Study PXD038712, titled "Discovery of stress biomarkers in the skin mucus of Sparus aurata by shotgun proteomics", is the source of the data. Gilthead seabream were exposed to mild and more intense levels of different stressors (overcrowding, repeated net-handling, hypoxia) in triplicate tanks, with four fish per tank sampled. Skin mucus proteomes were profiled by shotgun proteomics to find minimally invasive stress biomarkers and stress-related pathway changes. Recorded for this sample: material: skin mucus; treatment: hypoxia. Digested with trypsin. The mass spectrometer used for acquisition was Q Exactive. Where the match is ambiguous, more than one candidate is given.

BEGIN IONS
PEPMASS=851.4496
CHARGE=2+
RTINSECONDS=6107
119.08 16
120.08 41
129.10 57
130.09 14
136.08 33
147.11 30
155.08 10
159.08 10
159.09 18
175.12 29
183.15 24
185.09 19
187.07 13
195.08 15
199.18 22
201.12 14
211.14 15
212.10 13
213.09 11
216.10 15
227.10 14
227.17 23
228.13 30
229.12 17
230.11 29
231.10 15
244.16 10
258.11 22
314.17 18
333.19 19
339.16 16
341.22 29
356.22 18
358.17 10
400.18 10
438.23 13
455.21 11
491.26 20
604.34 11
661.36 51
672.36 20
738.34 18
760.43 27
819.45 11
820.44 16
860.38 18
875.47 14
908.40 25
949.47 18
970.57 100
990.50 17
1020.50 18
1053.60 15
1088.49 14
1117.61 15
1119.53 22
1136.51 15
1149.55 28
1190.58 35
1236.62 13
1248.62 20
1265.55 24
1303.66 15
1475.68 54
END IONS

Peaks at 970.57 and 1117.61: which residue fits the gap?
Between the peaks lies a gap of 147.04, matching methionine (M) with oxidation, for which the residue mass is 147.04.

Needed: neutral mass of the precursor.
M = (m/z − 1.00728) × 2 = 1700.885 Da.

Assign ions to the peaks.
147.11 y1
333.19 y2
491.26 y4
604.34 y5
661.36 y6
760.43 y7
970.57 y9
1117.61 y10
228.13 b2
129.10 y1-H2O
130.09 y1-NH3
1053.60 y10-CH4SO
819.45 precursor-CH4SO(2+)
212.10 int(TGA-H2O)
230.11 int(TGA)
358.17 int(TGAQ)
159.09 Imm-W

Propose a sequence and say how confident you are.
LNTGAQM(ox)PIVGLGTWK
Match probability: 99%
Another precursor seems to contribute: SGFERPADVEFEDYTQGIKPATSDSSLHPPK (4+, m/z 852.16): y2 244.16, y3 341.22, b8 860.38, b10 1088.49, y12 1236.62